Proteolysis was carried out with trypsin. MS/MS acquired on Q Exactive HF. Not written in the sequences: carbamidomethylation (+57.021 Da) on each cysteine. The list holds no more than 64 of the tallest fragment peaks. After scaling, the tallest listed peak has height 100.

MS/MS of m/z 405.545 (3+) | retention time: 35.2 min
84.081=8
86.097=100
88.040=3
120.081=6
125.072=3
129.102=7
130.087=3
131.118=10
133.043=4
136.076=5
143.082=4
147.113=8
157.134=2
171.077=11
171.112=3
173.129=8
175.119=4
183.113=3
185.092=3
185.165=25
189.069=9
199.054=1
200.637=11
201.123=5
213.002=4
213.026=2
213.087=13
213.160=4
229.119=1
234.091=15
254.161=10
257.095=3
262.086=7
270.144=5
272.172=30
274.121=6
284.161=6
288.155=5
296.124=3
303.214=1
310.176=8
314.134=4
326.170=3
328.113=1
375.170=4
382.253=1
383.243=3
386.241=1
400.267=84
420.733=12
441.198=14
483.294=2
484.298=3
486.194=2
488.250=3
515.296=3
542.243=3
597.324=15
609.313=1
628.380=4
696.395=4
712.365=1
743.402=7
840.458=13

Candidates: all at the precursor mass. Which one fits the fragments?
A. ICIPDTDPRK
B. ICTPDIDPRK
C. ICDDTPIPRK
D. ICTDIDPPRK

Answer B: ICTPDIDPRK.

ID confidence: 99%
Interpreted peaks:
| m/z | ion |
|---|---|
| 84.08 | imm. K-NH3 |
| 86.10 | imm. L/I |
| 88.04 | imm. D |
| 129.10 | y_1-H2O |
| 130.09 | y_1-NH3 |
| 133.04 | imm. C(cam) |
| 147.11 | y_1 |
| 185.09 | internal PD-CO |
| 200.64 | y_3++ |
| 201.12 | internal DI-CO |
| 213.09 | internal PD |
| 229.12 | internal DI |
| 234.09 | internal CT-CO |
| 254.16 | internal PR |
| 262.09 | internal CT |
| 274.12 | b_2 |
| 296.12 | internal TPD-H2O |
| 303.21 | y_2 |
| 314.13 | internal TPD |
| 326.17 | internal PDI |
| 375.17 | b_3 |
| 383.24 | y_3-NH3 |
| 400.27 | y_3 |
| 420.73 | y_7++ |
| 441.20 | internal PDID |
| 515.30 | y_4 |
| 628.38 | y_5 |
| 743.40 | y_6 |
| 840.46 | y_7 |